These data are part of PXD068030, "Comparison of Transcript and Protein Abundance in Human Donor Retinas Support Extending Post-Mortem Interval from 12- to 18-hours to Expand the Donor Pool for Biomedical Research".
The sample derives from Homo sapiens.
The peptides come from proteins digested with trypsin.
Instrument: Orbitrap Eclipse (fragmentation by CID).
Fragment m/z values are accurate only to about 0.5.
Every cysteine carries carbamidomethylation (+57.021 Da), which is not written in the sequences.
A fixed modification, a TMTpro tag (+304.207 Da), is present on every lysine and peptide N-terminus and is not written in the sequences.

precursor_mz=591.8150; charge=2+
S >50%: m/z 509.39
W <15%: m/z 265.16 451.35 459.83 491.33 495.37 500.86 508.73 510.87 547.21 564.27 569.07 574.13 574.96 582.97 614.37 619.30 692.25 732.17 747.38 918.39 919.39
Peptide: WQQGNVF (80%); or other (20%)
Interpreted peaks: 265.16: y2; 491.33: b1; 564.27: y5; 582.97: prec-H2O 2+; 619.30: b2; 692.25: y6; 747.38: b3; 918.39: b5; 919.39: b5 isotope